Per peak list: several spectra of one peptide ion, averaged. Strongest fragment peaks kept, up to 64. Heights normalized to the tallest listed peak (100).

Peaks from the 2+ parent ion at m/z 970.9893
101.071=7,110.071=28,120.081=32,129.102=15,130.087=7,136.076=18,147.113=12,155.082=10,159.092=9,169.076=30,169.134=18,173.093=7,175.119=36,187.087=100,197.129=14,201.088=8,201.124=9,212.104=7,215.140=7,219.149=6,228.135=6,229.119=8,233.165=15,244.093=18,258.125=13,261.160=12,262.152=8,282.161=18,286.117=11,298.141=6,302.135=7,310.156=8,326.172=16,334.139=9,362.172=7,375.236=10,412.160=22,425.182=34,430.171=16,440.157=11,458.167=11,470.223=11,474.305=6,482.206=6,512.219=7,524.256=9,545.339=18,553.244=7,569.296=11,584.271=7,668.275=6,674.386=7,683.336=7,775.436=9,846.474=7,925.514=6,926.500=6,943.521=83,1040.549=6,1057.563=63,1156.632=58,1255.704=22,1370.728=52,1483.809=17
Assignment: [Formyl]-GDAWIDVVNPATEAVISR
Certainty: firm, 99%
Formula: C85H133N23O29
Theoretical neutral mass: 1939.9640 Da
Share of listed intensity explained: 54%
From protein: Lactaldehyde dehydrogenase (aldA, P25553)
Species: Escherichia coli
Residues whose order the peaks leave open: G1-W4
Peak assignments:
m/z 943.521: y9
m/z 1057.563: y10
m/z 1156.632: y11
m/z 1370.728: y13
m/z 175.119: y1
m/z 1255.704: y12
m/z 545.339: y5
m/z 244.093: a3
m/z 1483.809: y14
m/z 430.171: a4
m/z 258.125: internal-AW
m/z 470.223: internal-PATEA
m/z 458.167: b4
m/z 569.296: internal-PATEAV
m/z 440.157: b4-H2O
m/z 375.236: y3
m/z 155.082: internal-AT-H2O
m/z 159.092: immonium W
m/z 201.124: internal-IS
m/z 775.436: y7
m/z 262.152: y2
m/z 201.088: internal-EA
m/z 229.119: internal-ID
m/z 553.244: b5-H2O
m/z 173.093: internal-AT
m/z 212.104: internal-NP
m/z 846.474: y8
m/z 302.135: internal-ATE
m/z 674.386: y6
m/z 1040.549: y10-NH3
m/z 668.275: b6-H2O
m/z 925.514: y9-H2O
m/z 926.500: y9-NH3
m/z 474.305: y4

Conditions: The sample comes from Escherichia coli. Acquired with HCD fragmentation.